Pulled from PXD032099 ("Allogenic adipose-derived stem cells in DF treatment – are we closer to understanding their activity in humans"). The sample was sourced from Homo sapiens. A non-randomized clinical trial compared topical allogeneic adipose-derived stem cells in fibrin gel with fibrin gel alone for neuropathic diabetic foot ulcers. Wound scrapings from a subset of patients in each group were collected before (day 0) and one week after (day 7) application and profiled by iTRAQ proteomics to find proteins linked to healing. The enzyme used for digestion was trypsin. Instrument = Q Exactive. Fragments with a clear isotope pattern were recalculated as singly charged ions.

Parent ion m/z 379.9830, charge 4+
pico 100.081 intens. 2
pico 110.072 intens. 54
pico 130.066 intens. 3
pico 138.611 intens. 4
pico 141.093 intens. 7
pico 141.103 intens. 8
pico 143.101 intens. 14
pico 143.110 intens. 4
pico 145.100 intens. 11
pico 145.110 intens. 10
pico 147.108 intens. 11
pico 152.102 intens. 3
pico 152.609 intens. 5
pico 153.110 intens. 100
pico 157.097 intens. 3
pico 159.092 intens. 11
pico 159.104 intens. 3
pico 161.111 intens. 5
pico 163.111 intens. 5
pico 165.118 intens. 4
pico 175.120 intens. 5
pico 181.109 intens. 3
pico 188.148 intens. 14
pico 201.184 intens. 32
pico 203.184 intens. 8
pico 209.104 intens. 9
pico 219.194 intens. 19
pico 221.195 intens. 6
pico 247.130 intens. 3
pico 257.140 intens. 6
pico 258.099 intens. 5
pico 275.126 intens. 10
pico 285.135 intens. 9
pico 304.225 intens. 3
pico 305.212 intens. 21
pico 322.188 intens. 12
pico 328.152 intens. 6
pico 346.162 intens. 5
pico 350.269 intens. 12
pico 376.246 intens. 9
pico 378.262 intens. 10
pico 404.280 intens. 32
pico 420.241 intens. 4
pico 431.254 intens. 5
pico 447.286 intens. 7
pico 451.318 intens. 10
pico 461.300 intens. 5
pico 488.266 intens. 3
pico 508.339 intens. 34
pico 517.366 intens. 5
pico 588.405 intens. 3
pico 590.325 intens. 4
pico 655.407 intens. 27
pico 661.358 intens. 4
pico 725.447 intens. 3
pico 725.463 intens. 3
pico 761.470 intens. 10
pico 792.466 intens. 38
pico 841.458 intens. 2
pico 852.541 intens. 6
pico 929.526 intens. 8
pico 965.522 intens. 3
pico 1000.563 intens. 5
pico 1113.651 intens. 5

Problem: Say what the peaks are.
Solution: 110.07 is Imm-H | 305.21 is cleaved tag | 322.19 is int. LAH | 346.16 is int. AHH | 404.28 is b1 | 451.32 is y1 | 508.34 is y2 | 517.37 is b2 | 588.41 is b3 | 655.41 is y3 | 725.46 is b4 | 792.47 is y4 | 929.53 is y5 | 1000.56 is y6 | 1113.65 is y7

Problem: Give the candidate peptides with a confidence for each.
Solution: [iTRAQ8plex]-VLAHHFGK[iTRAQ8plex] (confidence 99%)

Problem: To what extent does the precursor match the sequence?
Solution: Against the calculated m/z of 379.9857, the error is -7.0 ppm.

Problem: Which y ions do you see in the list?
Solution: y1, y2, y3, y4, y5, y6 and y7.

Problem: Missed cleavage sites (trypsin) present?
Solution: No site was missed.